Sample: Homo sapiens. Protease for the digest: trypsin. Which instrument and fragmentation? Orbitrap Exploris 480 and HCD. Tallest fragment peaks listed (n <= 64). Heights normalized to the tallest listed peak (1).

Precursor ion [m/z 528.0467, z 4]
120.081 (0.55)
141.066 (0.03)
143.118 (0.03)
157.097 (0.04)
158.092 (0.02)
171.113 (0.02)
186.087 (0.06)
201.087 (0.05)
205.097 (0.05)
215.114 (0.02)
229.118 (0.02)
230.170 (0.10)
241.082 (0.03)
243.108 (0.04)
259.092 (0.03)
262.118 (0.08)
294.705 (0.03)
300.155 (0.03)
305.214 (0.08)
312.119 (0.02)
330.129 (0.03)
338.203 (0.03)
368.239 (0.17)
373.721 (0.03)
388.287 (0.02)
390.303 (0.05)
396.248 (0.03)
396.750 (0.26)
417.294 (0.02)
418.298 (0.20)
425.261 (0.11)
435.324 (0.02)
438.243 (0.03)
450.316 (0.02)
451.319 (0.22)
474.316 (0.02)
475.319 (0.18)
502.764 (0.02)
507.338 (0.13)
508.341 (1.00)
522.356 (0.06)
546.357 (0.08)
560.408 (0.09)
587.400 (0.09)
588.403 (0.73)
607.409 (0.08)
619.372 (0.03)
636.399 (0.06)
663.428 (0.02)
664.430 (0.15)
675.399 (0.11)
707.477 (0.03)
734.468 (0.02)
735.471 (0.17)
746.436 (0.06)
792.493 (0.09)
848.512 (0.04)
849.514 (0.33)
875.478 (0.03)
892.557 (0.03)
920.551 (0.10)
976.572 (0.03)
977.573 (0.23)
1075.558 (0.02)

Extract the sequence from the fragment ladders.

The precursor, m/z 528.0467 with charge state 4+, has neutral mass 2108.158 Da.

y series, reading in from the C-terminus, initial value water plus a proton (19.018):
y1 451.319: +432.301 = K(+304.21)
y2 522.356: +71.037 = A
y3 636.399: +114.043 = N
y4 735.471: +99.072 = V
MH+ - last y ion: 1373.69 = a gap that this step does not resolve

b series, read from the N-terminus, beginning at a proton (1.007):
b1 418.298: +417.291 = L/I with the terminal +304.21
b2 546.357: +128.059 = Q
b3 675.399: +129.042 = E
b4 746.436: +71.037 = A
b5 875.478: +129.042 = E
b7 1075.558: +200.080 = possibly A + E (order not shown)

Across the two ladders, b 1075.558 to the complement of y 735.471: 299.14 = a gap that this step does not resolve

What the steps support is (tmtpro)-LQEAE[gap 200.080][gap 299.14]VNAK(tmtpro); they leave the rest open. L = Leu or Ile.

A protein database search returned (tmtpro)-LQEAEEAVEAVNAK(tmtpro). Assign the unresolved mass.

200.080: EA, 200.080 by calculation
299.14: VEA, 299.148 by calculation
Peptide mass: 2108.161 Da (calculated).

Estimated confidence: very high
Assignments:
451.32  y1+
522.36  y2+
636.40  y3+
735.47  y4+
368.24  y4++
418.30  b1+
546.36  b2+
675.40  b3+
746.44  b4+
875.48  b5+
1075.56  b7+
619.37  y3-NH3+
390.30  a1+
305.21  whole tag